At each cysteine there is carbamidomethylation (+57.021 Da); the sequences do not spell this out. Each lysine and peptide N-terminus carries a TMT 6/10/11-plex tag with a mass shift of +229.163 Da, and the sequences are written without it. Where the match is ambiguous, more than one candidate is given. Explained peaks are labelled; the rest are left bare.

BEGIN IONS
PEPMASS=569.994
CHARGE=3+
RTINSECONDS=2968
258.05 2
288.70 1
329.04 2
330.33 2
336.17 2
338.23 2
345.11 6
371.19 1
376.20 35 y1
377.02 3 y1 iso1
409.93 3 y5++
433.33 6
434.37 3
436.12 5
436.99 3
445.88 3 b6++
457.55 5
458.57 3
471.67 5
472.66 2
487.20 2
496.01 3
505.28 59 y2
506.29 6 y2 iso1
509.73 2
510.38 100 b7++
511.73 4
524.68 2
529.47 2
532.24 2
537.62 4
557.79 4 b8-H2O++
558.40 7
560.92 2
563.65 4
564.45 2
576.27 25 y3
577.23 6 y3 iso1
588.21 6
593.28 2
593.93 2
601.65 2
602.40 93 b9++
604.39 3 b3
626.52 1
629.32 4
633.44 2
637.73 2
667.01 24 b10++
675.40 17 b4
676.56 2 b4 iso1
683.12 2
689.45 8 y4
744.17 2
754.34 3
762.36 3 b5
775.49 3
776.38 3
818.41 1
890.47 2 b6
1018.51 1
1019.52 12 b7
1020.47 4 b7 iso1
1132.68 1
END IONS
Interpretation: VQFASQEIAEK, leaning, 65%; VQFASQELAEK, doubtful, 30%
The sequence fits with Ile and with Leu.

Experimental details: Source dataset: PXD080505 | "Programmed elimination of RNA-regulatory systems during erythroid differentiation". Species listed for the study: Homo sapiens and Mus musculus. Conditions of this sample: material: sorted blood reticulocytes; method: TMT multiplexed, SPS-MS3 with FAIMS; fraction: BPRP fraction 06. Enzyme used for proteolysis: trypsin. Peptide fragmentation: CID. Expect fragment mass errors of up to 0.5 m/z.